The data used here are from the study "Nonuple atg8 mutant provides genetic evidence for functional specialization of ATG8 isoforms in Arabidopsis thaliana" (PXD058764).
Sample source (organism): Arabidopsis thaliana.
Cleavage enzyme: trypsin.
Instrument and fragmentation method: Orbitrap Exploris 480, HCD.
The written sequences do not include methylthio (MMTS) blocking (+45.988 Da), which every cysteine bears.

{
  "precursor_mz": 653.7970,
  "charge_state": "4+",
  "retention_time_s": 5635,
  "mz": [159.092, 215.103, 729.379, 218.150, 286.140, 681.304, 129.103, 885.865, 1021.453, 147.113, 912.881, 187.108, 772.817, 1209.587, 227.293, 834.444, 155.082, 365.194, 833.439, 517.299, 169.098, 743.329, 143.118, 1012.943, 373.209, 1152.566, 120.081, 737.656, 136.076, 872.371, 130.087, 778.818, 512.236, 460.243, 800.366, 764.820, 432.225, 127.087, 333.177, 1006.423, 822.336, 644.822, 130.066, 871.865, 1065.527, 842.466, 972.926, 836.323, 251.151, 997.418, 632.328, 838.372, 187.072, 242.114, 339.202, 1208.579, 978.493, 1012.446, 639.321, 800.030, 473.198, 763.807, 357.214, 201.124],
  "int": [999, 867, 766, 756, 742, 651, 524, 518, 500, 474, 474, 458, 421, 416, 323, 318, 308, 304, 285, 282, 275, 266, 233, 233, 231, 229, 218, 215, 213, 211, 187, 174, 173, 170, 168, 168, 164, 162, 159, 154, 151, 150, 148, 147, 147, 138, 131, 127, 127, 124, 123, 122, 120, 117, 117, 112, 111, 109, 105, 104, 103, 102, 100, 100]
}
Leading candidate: VDAVWPGWGHASENPELPDALDAK and a calcium ion in place of two protons (+37.947 Da), position not fixed by the fragments
Conf.: high
Measured neutral mass: 2611.159 Da
Ions assigned:
- y1, 147.113
- y2, 218.150
- y3, 333.177
- y5, 517.299
- y6, 632.328
- y7, 729.379
- y7^2, 365.194
- y8, 842.466
- y18^2, 972.926
- y19^2, 1021.453
- y19^3, 681.304
- y20^3, 743.329
- y22^3, 800.030
- y23^3, 838.372
- b2, 215.103
- b3, 286.140
- b14^2, 772.817
- b16^2, 885.865
- y1-H2O, 129.103
- y1-NH3, 130.087
- y2-NH3, 201.124
- y19-H2O^2, 1012.446
- y19-NH3^2, 1012.943
- b14-H2O^2, 763.807
- a2, 187.108
- internal-PG-CO, 127.087
- internal-PG, 155.082
- internal-DA, 187.072
- internal-PDALD, 512.236
- imm W, 159.092
- y22^3 13C, 800.366